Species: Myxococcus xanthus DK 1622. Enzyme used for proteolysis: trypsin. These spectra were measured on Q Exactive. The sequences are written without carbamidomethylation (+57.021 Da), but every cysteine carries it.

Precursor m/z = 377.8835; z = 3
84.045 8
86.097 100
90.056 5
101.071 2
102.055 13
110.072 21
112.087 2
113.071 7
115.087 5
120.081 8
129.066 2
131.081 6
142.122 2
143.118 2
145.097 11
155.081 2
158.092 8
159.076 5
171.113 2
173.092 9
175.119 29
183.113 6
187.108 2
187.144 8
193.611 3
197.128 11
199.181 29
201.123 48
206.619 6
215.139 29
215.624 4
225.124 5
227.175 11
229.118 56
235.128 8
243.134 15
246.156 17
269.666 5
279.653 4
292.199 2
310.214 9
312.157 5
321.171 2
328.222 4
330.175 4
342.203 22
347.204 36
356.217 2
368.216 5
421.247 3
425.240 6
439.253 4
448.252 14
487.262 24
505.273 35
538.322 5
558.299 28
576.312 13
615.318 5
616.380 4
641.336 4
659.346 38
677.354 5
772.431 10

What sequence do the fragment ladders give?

The precursor's neutral mass is 1130.629 Da, given m/z 377.8835 and charge 3+.

y-ion series, C-terminus onward, starting at 19.018 (water plus a proton):
y1 175.119: +156.101 = R
y2 246.156: +71.037 = A
y3 347.204: +101.048 = T
y4 448.252: +101.048 = T
y5 505.273: +57.021 = G
y6 576.312: +71.039 = A
y7 677.354: +101.042 = T
Step from the final y ion to the whole peptide (MH+): 454.28 = a gap, left open

For the b series, read from the N-terminus and start from a proton (1.007):
b2 229.118: +228.111 = a gap that fits D + L/I, or E + V, or M + P (order open)
b3 342.203: +113.085 = L/I

Between the cleavages of b 342.203 and y 677.354, by the precursor mass: 113.09 = L/I

Sequence with mass gaps: {228.111}LLTAGTTAR. L is written for L/I.

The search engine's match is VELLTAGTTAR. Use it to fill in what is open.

VE weighs 228.111, for the gap of 228.111.
Total: 1130.630 Da calculated, 1130.629 Da from the precursor.

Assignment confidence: secure
Ions assigned:
84.045: immonium E-18
86.097: immonium L/I
101.071: AG-28 internal
102.055: immonium E
112.087: immonium R-17
129.066: AG internal
131.081: GT-28 internal
145.097: TA-28 internal
155.081: TA-18 internal
158.092: y1-17
159.076: GT internal
173.092: TA internal
175.119: y1
187.144: LT-28 internal
197.128: LT-18 internal
199.181: LL-28 internal
201.123: a2
215.139: LT internal
215.624: y4-18^2
225.124: EL-18 internal
227.175: LL internal
229.118: b2
243.134: EL internal
246.156: y2
279.653: y6-18^2
310.214: LLT-18 internal
328.222: LLT internal
330.175: y3-17
342.203: b3
347.204: y3
356.217: ELL internal
448.252: y4
487.262: y5-18
505.273: y5
538.322: b5-18
558.299: y6-18
576.312: y6
659.346: y7-18
677.354: y7
772.431: y8-18